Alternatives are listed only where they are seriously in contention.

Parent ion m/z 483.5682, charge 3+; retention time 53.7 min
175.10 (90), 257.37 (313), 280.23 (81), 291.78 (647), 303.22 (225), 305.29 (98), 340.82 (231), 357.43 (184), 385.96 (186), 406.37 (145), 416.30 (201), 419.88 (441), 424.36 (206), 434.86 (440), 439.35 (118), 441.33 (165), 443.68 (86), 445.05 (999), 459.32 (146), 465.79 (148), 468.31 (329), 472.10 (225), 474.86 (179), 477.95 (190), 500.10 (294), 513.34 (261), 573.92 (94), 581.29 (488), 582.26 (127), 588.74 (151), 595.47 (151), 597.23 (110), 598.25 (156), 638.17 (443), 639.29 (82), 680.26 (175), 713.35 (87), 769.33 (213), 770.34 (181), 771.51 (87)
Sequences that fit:
* [TMTpro]-FEGMS[Phospho]PLQR (0.99)
PTMs: a TMTpro tag on the N-terminus and phosphorylation on S5
Elemental formula: C54[13C]7H99N14[15N]2O20PS
Share of listed intensity explained: 58%
Cleavages seen: 7 of 8
Protein: BolA-like protein 1 (Bola1, Q9D8S9)
Species: Mus musculus
Measured neutral mass: 1447.683 Da
Order taken from the database: F1-E2
Ions assigned:
175.10 90 y1
257.37 313 y4^2+
280.23 81 unassigned
291.78 647 y5-98^2+
303.22 225 y2
305.29 98 unassigned
340.82 231 y5^2+
357.43 184 y6-98^2+
385.96 186 unassigned
406.37 145 y6^2+
416.30 201 y3
419.88 441 b5-98^2+
424.36 206 unassigned
434.86 440 y7^2+
439.35 118 unassigned
441.33 165 unassigned
443.68 86 unassigned
445.05 999 unassigned
459.32 146 unassigned
465.79 148 unassigned
468.31 329 b6-98^2+
472.10 225 unassigned
474.86 179 unassigned
477.95 190 unassigned
500.10 294 unassigned
513.34 261 y4
573.92 94 b7^2+
581.29 488 b2
582.26 127 b2 M+1
588.74 151 b8-98^2+
595.47 151 unassigned
597.23 110 unassigned
598.25 156 unassigned
638.17 443 b3 or b8^2+
639.29 82 unassigned
680.26 175 y5
713.35 87 y6-98
769.33 213 b4
770.34 181 unassigned
771.51 87 unassigned

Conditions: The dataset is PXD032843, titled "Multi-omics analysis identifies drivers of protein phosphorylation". Material from Mus musculus was analysed. Sample details: strain: Collaborative Cross strains (mixed in multiplex); material: kidney; treatment: fasted 6 hours; extract: Fe-NTA phosphopeptide enrichment; multiplexed samples: male and female mice of 58 Collaborative Cross strains plus pooled reference. Enzymatic digestion was performed using trypsin. Peptides were fragmented with CID. Expect fragment mass errors of up to 0.5 m/z.